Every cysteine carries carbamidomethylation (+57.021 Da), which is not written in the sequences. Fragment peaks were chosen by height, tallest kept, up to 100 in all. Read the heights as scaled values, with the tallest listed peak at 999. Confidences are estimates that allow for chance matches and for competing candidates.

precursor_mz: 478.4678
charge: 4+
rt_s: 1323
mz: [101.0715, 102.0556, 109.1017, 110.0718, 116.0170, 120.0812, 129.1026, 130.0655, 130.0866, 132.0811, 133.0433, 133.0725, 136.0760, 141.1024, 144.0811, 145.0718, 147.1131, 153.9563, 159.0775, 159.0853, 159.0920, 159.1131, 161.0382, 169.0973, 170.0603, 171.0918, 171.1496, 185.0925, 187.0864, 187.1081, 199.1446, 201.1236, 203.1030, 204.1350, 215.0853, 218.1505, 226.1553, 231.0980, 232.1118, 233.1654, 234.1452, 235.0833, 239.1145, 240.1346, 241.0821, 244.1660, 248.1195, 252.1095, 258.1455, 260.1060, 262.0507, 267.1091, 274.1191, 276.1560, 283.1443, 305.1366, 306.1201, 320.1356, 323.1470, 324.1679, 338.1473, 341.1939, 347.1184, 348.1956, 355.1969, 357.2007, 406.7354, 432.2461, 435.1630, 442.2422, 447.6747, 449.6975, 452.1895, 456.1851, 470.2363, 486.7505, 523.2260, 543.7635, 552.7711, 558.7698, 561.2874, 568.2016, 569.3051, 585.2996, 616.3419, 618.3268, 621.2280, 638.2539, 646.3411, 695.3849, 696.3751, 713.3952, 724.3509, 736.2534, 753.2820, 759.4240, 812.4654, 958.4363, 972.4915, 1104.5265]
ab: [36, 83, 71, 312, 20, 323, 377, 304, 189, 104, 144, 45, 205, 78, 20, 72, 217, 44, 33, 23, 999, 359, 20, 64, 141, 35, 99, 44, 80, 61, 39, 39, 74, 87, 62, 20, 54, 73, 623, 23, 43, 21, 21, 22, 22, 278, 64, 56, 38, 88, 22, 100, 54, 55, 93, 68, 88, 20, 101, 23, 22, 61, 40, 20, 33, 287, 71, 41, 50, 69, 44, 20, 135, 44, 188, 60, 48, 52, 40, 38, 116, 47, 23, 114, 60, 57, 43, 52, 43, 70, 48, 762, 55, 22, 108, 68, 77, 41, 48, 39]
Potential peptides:
#1 ANHEADDWCVPSREPK: 0.99
Chemical formula: C80H119N25O28S; Monoisotopic mass: 1909.8377 Da; Matched intensity: 61%; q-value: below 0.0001; Protein: [Pyruvate dehydrogenase (acetyl-transferring)] kinase isozyme 1, mitochondrial (Pdk1, Q8BFP9); Protein positions: 411-426; Organism: Mus musculus; Measured neutral mass: 1909.842 Da; Residues whose order the peaks leave open: A1-H3, S12-R13
Fragment matches: 147.1131 is y1 +K | 244.1660 is y2 +P | 187.1081 is y3 2+ +E | 616.3419 is y5 +SR | 713.3952 is y6 +P | 357.2007 is y6 2+ | 812.4654 is y7 +V | 406.7354 is y7 2+ | 972.4915 is y8 +C | 486.7505 is y8 2+ | 323.1470 is b3 +ANH | 452.1895 is b4 +E | 523.2260 is b5 +A | 638.2539 is b6 +D | 753.2820 is b7 +D | 129.1026 is y1-H2O | 130.0866 is y1-NH3 | 226.1553 is y2-H2O | 355.1969 is y3-H2O | 695.3849 is y6-H2O | 696.3751 is y6-NH3 | 348.1956 is y6-H2O 2+ | 305.1366 is b3-H2O | 306.1201 is b3-NH3 | 435.1630 is b4-NH3 | 621.2280 is b6-NH3 | 736.2534 is b7-NH3 | 185.0925 is PS internal | 232.1118 is CV-CO internal | 239.1145 is HE-CO internal | 252.1095 is NH internal | 260.1060 is CV internal | 267.1091 is HE internal | 320.1356 is HEA-H2O internal | 338.1473 is HEA internal | 341.1939 is PSR internal | 347.1184 is WC internal | 470.2363 is PSRE internal | 102.0556 is Imm-E | 110.0718 is Imm-H | 133.0433 is Imm-C(cam) | 159.0920 is Imm-W

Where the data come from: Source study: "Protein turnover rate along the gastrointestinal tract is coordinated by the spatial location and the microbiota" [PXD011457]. Organism of origin: Mus musculus. Experimental condition: fraction: SAX fraction pH 3. Digestion protease: trypsin. MS/MS fragmentation: HCD.